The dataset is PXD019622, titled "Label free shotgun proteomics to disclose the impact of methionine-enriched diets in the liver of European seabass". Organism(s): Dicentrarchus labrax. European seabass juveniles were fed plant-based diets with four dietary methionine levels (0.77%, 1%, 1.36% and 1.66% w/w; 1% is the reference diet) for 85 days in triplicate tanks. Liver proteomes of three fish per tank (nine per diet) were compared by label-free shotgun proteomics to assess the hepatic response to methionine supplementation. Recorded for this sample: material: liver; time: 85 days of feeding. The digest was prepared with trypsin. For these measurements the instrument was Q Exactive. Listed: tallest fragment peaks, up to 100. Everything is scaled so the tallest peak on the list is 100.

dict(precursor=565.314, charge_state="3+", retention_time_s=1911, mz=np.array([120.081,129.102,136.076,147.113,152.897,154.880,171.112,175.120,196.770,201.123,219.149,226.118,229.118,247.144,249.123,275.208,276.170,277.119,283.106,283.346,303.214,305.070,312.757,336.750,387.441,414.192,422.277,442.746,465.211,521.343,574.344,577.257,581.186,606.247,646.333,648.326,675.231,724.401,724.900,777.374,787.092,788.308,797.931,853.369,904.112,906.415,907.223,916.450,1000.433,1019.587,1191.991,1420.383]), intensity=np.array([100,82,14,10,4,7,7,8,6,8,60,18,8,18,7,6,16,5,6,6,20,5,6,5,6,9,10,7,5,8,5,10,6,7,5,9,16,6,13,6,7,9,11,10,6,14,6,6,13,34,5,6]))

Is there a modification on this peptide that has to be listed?
No, none.

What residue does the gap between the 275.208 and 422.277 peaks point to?
They sit 147.069 apart, and that matches phenylalanine (F) (residue mass 147.068).

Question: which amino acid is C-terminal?
Lysine [K].

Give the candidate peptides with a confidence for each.
VFEGNKPSNSIVFKK
Certainty: 99%

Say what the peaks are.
[(147.11, "y1"), (275.21, "y2"), (422.28, "y3"), (521.34, "y4"), (1019.59, "y9"), (574.34, "y10 2+"), (724.40, "y13 2+"), (797.93, "y14 2+"), (247.14, "b2"), (129.10, "y1-H2O"), (219.15, "a2"), (120.08, "imm F")]

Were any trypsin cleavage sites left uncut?
missed=1; after K14.

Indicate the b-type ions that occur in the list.
b2.

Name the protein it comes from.
Glucose-6-phosphate isomerase (gpia, A0A8C4GXS2), residues 466 to 480.

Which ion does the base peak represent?
m/z 120.081 = imm F; the immonium ion of phenylalanine.